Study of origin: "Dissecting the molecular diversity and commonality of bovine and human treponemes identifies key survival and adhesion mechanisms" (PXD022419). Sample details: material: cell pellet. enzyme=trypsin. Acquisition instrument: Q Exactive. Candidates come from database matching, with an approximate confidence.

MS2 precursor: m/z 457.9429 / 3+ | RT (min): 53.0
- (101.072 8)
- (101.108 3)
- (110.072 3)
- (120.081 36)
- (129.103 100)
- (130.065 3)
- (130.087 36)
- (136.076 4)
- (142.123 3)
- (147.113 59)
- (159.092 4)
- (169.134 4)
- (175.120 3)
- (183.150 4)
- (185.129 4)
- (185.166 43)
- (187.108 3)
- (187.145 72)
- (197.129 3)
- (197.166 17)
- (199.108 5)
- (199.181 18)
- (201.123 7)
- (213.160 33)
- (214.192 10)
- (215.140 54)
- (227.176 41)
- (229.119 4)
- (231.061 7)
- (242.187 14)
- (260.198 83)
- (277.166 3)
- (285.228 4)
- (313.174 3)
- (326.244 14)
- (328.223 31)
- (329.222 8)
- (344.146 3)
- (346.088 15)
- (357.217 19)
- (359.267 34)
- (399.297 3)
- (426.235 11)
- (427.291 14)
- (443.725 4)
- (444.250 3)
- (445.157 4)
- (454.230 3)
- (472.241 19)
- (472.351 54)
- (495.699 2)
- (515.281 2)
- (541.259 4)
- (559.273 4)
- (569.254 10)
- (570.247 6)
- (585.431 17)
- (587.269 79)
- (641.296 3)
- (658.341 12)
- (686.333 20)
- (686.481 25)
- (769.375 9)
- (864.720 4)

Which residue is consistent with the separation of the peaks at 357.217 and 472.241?
The distance between the peaks is 115.024, which fits the residue mass of aspartate (D), 115.027.

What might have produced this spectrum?
KIDDDVTILVLK
How sure: 99%

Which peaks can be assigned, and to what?
y1 +K at 147.113; y2 +L at 260.198; y3 +V at 359.267; y4 +L at 472.351; y5 +I at 585.431; y6 +T at 686.481; b2 +KI at 242.187; b3 +D at 357.217; b4 +D at 472.241; b5 +D at 587.269; b6 +V at 686.333; y1-18 at 129.103; y1-17 at 130.087; b4-18 at 454.230; b5-18 at 569.254; b5-17 at 570.247; b7-18 at 769.375; a1 at 101.108; a2 at 214.192; a3 at 329.222; a4 at 444.250; a5 at 559.273; a6 at 658.341; int(LV-28) at 185.166; int(TI-28) at 187.145; int(TI-18) at 197.129; int(IL-28) at 199.181; int(VT) at 201.123; int(LV) at 213.160; int(TI) at 215.140; int(IL) at 227.176; int(ID) at 229.119; int(DD) at 231.061; int(ILV) at 326.244; int(TIL) at 328.223; int(IDD) at 344.146; int(DDD) at 346.088; int(VTIL) at 427.291; int(DDDV) at 445.157

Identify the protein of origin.
PPM-type phosphatase domain-containing protein (HMPREF9195_01703, A0AA87NQ92, Treponema medium), residues 695 to 706.

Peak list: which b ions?
b2, b3, b4, b5 and b6.

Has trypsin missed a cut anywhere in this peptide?
No cut occurred after K1, so the count is 1.

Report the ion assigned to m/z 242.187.
That's b2 at m/z 242.187, in other words the first 2 residues (KI), charge 1+.